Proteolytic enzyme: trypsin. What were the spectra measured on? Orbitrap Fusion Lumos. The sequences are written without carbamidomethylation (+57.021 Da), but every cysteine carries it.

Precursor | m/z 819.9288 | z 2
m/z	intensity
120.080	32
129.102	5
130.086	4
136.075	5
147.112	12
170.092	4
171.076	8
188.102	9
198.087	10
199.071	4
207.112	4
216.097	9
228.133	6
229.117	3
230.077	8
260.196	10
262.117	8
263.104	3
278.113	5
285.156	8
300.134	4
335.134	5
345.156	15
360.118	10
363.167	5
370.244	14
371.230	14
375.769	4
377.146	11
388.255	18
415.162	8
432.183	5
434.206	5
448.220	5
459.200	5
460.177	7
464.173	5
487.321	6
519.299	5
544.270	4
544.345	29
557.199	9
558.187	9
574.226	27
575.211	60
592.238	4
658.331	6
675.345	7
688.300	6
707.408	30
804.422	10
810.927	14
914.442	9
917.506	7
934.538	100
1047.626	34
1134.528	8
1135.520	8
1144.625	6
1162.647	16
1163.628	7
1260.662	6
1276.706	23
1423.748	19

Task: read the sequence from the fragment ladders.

In neutral form, the 2+ precursor at m/z 819.9288 has a mass of 1637.843 Da.

The y ladder begins at 19.018 (water plus a proton) and is read from the C-terminus:
y1 147.112: +128.094 = K
y2 260.196: +113.084 = L/I
y3 388.255: +128.059 = Q
y4 487.321: +99.066 = V
y5 544.345: +57.024 = G
y6 707.408: +163.063 = Y
y8 934.538: +227.130 = a mass that would fit A + R, or L/I + N, or Q + V
y9 1047.626: +113.088 = L/I
y10 1162.647: +115.021 = D
y11 1276.706: +114.059 = N
Delta mass, final y ion to intact peptide (MH+): 362.14 = a gap that this step does not resolve

The b ladder begins at 1.007 (a proton) and is read from the N-terminus:
b2 216.097: +215.090 = a mass that would fit N + T, or Q + S
b3 363.167: +147.070 = F
b5 592.238: +229.071 = a mass that would fit D + N

Reading, N- to C-terminus: <215.090>FNDL<227.130>YGVQLK (unresolved stretches are given as masses). Mass does not tell L from I, so L stands for either.

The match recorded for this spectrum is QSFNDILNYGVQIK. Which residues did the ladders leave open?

- QS: calculated 215.091, observed 215.090
- LN: calculated 227.127, observed 227.130
The whole peptide comes to 1637.841 Da, against 1637.843 measured.

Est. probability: 0.99
Explained peaks: 934.54 y8, 575.21 b5-NH3, 1047.63 y9, 120.08 immonium F, 707.41 y6, 544.35 y5, 574.23 b5-H2O, 1276.71 y11, 1423.75 y12, 388.26 y3, 1162.65 y10, 345.16 b3-H2O, 810.93 prec-H2O++, 370.24 y3-H2O, 371.23 y3-NH3, 147.11 y1, 377.15 internal FND, 804.42 y7-NH3, 198.09 b2-H2O, 260.20 y2, 216.10 b2, 914.44 b8-H2O, 188.10 a2, 285.16 internal GVQ, 1135.52 b10-NH3, 1134.53 b10-H2O, 262.12 internal FN, 230.08 internal ND, 460.18 b4-NH3, 917.51 y8-NH3, 688.30 b6-NH3, 228.13 internal LN, 487.32 y4, 1144.63 y10-H2O, 363.17 b3, 448.22 internal LNYG, 136.08 immonium Y, 129.10 y1-H2O, 335.13 internal NYG, 459.20 b4-H2O, 434.21 internal NYGV, 278.11 internal NY, 592.24 b5, 130.09 y1-NH3, 199.07 b2-NH3, 229.12 internal DI